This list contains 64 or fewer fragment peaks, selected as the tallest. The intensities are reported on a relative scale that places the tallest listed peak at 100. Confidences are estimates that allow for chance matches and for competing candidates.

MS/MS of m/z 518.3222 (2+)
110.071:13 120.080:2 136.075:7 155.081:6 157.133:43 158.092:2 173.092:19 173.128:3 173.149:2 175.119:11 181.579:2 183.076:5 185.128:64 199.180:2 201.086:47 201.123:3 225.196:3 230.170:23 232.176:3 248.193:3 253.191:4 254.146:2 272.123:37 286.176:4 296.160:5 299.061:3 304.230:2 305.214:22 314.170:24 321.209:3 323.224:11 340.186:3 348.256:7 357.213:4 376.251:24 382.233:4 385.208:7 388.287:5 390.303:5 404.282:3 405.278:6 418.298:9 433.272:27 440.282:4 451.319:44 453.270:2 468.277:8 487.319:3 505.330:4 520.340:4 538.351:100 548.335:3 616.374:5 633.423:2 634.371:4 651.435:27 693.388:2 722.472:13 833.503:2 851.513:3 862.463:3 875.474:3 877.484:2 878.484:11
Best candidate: IAEALSK[+304.2071] (confidence 98%)
Mods: a TMTpro tag on K7; Molecular formula: C40[13C]7H83N9[15N]2O14; Theoretical neutral mass: 1034.6297 Da; Mass error: +0.2 ppm; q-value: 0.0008; Species: Mus musculus
What each peak is:
a2	157.133
int(AE-CO)	173.092
int(LS-CO)	173.128
int(AE-H2O)	183.076
b2	185.128
int(AE)	201.086
int(LS)	201.123
int(AEA)	272.123
a3	286.176
b3-H2O	296.160
intact tag	305.214
b3	314.170
a4	357.213
b4	385.208
y1	451.319
y6-NH3++	453.270
y2-H2O	520.340
y2	538.351
y3-H2O	633.423
y3	651.435
y4	722.472
y5-H2O	833.503
y5	851.513

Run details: Sampled organism(s): Mus musculus. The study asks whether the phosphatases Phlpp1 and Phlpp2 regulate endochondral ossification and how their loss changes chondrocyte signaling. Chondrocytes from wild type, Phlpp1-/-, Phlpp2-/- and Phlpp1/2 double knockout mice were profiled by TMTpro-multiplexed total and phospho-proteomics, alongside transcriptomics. Experimental condition: material: chondrocytes; extract: total protein (unenriched); fraction: 12. Proteolytic enzyme: trypsin. The instrument was Orbitrap Fusion Lumos.